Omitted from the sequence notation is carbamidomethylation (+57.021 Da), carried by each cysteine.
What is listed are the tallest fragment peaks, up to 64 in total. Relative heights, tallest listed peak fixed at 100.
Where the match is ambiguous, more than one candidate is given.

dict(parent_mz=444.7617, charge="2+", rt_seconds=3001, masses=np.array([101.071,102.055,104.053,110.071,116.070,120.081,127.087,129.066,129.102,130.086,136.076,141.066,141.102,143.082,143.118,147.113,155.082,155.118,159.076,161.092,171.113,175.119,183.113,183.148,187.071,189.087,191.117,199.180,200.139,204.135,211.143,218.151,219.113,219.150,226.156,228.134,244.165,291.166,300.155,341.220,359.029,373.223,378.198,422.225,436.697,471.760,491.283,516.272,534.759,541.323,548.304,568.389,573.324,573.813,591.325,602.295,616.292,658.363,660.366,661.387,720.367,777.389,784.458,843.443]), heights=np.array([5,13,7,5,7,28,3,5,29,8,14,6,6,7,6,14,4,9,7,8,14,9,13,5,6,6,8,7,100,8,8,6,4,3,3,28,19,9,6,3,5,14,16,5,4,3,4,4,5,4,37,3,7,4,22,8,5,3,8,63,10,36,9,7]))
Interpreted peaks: 129.10 = y1-H2O; 130.09 = y1-NH3; 147.11 = y1; 200.14 = a2; 204.14 = y2; 228.13 = b2; 291.17 = y3; 341.22 = b3; 378.20 = y4; 491.28 = y5; 548.30 = y6; 661.39 = y7
Proposed peptide: NIIGISSGK
ID confidence: almost certain
Mods: none
Elemental formula: C38H69N11O13
Error: +1.4 ppm
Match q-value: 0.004

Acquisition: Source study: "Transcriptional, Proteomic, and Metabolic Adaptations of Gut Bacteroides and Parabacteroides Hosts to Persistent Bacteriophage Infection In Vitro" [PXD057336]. Protease: trypsin. Tandem mass spectra were obtained on Orbitrap Exploris 480 by means of HCD fragmentation.